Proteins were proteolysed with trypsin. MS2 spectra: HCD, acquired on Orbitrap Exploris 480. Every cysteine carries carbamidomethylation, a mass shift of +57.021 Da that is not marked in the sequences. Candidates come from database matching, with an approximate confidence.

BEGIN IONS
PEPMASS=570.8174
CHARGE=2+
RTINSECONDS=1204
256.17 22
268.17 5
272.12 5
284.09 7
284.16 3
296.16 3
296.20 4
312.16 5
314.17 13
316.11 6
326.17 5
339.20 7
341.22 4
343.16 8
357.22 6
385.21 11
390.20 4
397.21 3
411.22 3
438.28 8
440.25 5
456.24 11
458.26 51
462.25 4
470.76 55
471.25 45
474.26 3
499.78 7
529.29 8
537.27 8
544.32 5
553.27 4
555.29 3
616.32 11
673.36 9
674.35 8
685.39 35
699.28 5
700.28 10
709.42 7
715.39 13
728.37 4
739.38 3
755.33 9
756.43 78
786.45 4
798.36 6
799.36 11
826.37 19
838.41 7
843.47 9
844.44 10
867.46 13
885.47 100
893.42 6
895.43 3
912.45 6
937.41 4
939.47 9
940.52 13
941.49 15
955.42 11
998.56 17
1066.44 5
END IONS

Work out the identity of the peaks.
y4 (458.26), y6 +LN (685.39), y7 +A (756.43), y8 +E (885.47), y9 +I (998.56), y9(2+) (499.78), b3 +AAI (256.17), b4 +E (385.21), b5 +A (456.24), y4-H2O (440.25), y8-H2O (867.46), a4 (357.22), int(AIE-H2O) (296.16), int(PDV) (312.16), int(AIE) (314.17)

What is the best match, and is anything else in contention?
AAIEALNPDVK - 99%

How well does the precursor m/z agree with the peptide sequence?
Theoretical m/z = 570.8166, thus error = +1.4 ppm.

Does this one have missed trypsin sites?
Zero.

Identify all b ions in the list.
b3, b4 and b5.